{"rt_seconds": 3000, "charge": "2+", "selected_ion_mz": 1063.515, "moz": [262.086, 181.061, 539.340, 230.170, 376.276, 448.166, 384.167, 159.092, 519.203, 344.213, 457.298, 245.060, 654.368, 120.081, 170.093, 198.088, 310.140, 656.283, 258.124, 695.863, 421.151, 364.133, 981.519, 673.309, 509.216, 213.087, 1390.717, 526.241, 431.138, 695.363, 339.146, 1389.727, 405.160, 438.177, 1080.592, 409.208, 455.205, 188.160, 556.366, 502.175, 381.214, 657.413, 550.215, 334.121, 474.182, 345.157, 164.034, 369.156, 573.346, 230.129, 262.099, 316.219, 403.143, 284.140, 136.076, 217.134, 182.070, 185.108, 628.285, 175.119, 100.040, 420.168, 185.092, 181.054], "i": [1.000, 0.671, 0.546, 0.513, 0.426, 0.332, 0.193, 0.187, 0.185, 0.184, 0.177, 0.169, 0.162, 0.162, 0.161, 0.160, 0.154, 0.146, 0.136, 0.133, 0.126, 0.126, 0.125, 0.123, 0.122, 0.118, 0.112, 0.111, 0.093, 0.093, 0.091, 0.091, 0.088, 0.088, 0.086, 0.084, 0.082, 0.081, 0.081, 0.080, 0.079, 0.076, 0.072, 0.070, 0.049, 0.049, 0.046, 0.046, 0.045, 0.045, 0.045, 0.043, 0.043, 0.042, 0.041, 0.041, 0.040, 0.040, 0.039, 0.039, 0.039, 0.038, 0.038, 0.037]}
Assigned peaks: y(1) = 376.276; y(2) = 539.340; y(3) = 654.368; y(7) = 981.519; y(8) = 1080.592; y(11) = 1389.727; y(11) 2+ = 695.363; b(2) = 262.086; b(3) = 448.166; b(4) = 519.203; b(2)-CH4SO = 198.088; b(2)-NH3 = 245.060; b(3)-CH4SO = 384.167; b(3)-NH3 = 431.138; b(4)-CH4SO = 455.205; b(4)-NH3 = 502.175; b(5)-CH4SO = 526.241; b(6)-CH4SO = 673.309; a(3) = 420.168; internal-PD-CO = 185.092; internal-PD = 213.087; internal-WA-CO = 230.129; internal-WA = 258.124; internal-PPD = 310.140; internal-M[Oxidation]W = 334.121; internal-M[Oxidation]WA = 405.160; internal-PPDV = 409.208; imm. F = 120.081; imm. Y = 136.076; imm. W = 159.092; whole tag = 230.170; y(11) 2+ iso1 = 695.863
Candidate: NM[Oxidation]WAAFPPDVGGNVDYK[TMT6plex]
Match confidence: 99%
Backbone bonds with an ion: 9 of 16; Observed mass: 2125.015 Da

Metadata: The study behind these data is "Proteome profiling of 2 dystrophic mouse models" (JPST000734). The sample material stems from Mus musculus. Recorded for this sample: strain: C57BL/6 background; material: tibialis anterior muscle; health: mixed: healthy and Duchenne muscular dystrophy models; time: 80 weeks of age; multiplexed genotypes: wild type, mdx, mdx52 (3 mice each); fraction: IEF fraction 31. The proteins had been digested by trypsin. How were the spectra acquired? On Q Exactive, using HCD.